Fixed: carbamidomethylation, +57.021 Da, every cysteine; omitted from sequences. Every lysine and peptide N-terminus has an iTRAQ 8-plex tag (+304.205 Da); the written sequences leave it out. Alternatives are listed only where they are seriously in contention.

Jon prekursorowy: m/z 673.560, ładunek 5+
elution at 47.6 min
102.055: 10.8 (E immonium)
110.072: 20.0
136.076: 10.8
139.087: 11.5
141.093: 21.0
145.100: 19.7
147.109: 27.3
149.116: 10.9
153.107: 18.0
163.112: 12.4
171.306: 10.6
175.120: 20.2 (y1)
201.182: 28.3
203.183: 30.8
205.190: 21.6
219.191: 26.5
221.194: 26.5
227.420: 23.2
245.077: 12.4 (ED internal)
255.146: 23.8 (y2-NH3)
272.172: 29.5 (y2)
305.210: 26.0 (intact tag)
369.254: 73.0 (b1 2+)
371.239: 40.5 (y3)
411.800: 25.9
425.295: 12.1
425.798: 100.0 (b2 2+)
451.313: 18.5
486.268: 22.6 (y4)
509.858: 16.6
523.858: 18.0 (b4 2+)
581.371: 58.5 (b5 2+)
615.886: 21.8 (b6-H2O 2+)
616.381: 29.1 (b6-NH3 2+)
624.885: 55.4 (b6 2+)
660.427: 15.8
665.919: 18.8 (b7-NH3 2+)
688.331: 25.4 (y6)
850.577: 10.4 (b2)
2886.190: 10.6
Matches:
* KLPVDSVFNKFEDEDSDDVPR	firm, 99%
Modified residues: only the fixed ones | Calculated monoisotopic mass: 3362.7762 Da | Measured neutral mass: 3362.764 Da | Residues whose order the peaks leave open: P3-V4, V7-D15, S16-D17

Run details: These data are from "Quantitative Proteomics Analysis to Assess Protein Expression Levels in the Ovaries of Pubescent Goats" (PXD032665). The sample is from Capra hircus. Recorded for this sample: strain: Anhui white goat; material: ovary; itraq mix: prepubertal and pubertal ovaries. The sample was digested using trypsin. The instrument used was Q Exactive HF.